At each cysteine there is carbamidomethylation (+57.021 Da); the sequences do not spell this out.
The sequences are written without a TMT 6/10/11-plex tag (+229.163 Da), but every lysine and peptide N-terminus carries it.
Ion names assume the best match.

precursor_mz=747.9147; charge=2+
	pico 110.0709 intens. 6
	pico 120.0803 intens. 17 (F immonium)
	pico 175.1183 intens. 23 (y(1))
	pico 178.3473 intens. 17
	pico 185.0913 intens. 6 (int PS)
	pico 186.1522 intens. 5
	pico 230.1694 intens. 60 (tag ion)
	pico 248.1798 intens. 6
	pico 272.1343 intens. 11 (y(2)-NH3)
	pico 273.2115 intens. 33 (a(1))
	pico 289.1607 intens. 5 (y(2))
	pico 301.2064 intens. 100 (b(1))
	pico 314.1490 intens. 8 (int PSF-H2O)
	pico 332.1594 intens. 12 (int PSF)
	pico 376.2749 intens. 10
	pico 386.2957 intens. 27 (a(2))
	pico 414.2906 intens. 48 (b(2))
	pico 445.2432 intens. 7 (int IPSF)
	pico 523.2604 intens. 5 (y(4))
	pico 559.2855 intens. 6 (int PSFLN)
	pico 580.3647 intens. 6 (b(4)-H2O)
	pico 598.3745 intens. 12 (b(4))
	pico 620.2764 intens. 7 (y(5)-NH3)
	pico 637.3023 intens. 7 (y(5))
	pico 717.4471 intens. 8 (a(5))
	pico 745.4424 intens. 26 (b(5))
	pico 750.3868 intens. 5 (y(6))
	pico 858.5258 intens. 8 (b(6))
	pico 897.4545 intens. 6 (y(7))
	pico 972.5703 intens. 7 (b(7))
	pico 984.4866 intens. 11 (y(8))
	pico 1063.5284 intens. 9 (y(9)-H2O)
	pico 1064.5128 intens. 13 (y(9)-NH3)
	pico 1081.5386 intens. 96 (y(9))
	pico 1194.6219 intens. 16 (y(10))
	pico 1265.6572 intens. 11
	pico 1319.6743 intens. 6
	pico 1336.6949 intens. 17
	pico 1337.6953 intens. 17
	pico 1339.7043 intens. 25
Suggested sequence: AIPSFLNSFNR (prob. 99%)
Elemental formula: C66[13C]4H108N17[15N]O18; Calculated monoisotopic mass: 1493.8194 Da; Error: -3.0 ppm; Explained intensity: 83%; Bond coverage: 9 of 10; Source protein: Unhealthy ribosome biogenesis protein 2 homolog (URB2, Q14146); Protein positions: 1388-1398; Residues the ladder does not order: S8-F9

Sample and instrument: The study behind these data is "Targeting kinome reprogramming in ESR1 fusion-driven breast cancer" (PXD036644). The study's record names Homo sapiens and Mus musculus. Sample conditions: material: patient-derived xenograft tumor; clinical group: ER-positive breast cancer; fraction: 05. Proteins were proteolysed with trypsin. The mass spectrometer used was LTQ Orbitrap, with HCD as the fragmentation method.